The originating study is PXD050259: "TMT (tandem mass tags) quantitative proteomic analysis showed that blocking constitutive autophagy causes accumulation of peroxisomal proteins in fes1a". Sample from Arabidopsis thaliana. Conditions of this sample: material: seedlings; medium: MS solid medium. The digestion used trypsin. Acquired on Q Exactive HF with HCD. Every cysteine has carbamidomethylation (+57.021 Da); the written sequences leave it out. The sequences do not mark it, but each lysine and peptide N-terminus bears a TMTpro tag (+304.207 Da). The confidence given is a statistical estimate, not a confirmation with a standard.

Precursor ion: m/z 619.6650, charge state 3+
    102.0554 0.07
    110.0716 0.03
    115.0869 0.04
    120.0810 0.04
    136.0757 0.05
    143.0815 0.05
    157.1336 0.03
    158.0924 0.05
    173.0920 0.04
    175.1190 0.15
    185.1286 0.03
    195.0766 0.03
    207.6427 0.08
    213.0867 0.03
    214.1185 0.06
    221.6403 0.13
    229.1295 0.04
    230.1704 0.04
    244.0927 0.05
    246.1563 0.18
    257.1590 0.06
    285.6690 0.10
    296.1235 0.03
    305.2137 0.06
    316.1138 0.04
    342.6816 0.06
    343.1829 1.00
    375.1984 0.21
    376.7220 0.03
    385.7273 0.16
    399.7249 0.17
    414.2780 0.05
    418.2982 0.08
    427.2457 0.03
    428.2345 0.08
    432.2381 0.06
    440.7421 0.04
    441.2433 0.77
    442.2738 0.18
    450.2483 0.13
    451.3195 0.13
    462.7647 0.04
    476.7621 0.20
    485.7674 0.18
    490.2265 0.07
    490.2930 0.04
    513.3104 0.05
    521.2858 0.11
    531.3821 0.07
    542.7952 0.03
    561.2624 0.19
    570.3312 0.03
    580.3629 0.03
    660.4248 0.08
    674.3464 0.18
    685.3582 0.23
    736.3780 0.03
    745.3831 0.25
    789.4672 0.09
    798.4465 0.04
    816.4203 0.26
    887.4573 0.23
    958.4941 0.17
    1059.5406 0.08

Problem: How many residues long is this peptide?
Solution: Peptide length = 16 residues.

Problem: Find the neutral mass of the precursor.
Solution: Result 1855.973 Da; calc: (m/z − 1.00728) × 3.

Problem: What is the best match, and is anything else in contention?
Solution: HAGDLTAAAALADEAR (99%)

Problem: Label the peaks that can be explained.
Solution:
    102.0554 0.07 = imm(E)
    110.0716 0.03 = imm(H)
    115.0869 0.04 = int(AA-CO)
    120.0810 0.04 = none
    136.0757 0.05 = none
    143.0815 0.05 = int(AA)
    157.1336 0.03 = int(AL-CO)
    158.0924 0.05 = y1-NH3
    173.0920 0.04 = int(TA)
    175.1190 0.15 = y1
    185.1286 0.03 = int(AL)
    195.0766 0.03 = none
    207.6427 0.08 = none
    213.0867 0.03 = none
    214.1185 0.06 = int(AAA)
    221.6403 0.13 = b1²⁺
    229.1295 0.04 = y2-NH3
    230.1704 0.04 = none
    244.0927 0.05 = int(AGD)
    246.1563 0.18 = y2
    257.1590 0.06 = b2²⁺
    285.6690 0.10 = b3²⁺
    296.1235 0.03 = none
    305.2137 0.06 = tag ion
    316.1138 0.04 = int(ADE)
    342.6816 0.06 = none
    343.1829 1.00 = b4²⁺
    375.1984 0.21 = y3
    376.7220 0.03 = none
    385.7273 0.16 = none
    399.7249 0.17 = b5²⁺
    414.2780 0.05 = a1
    418.2982 0.08 = none
    427.2457 0.03 = none
    428.2345 0.08 = none
    432.2381 0.06 = none
    440.7421 0.04 = none
    441.2433 0.77 = b6-H2O²⁺
    442.2738 0.18 = b1
    450.2483 0.13 = b6²⁺
    451.3195 0.13 = none
    462.7647 0.04 = none
    476.7621 0.20 = b7-H2O²⁺
    485.7674 0.18 = b7²⁺
    490.2265 0.07 = y4
    490.2930 0.04 = none
    513.3104 0.05 = b2
    521.2858 0.11 = b8²⁺
    531.3821 0.07 = none
    542.7952 0.03 = none
    561.2624 0.19 = y5
    570.3312 0.03 = b3
    580.3629 0.03 = none
    660.4248 0.08 = none
    674.3464 0.18 = y6
    685.3582 0.23 = b4
    736.3780 0.03 = none
    745.3831 0.25 = y7
    789.4672 0.09 = none
    798.4465 0.04 = b5
    816.4203 0.26 = y8
    887.4573 0.23 = y9
    958.4941 0.17 = y10
    1059.5406 0.08 = y11

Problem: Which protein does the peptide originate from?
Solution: N-terminal acetyltransferase A complex auxiliary subunit NAA15 (NAA15, Q8VZM1), residues 426 to 441; the same sequence is also encoded elsewhere (other genes: 2).

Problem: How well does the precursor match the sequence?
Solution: The expected m/z is 619.6644, making the error +1.0 ppm.

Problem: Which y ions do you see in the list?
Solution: y1, y2, y3, y4, y5, y6, y7, y8, y9, y10 and y11.

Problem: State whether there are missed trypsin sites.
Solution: Zero.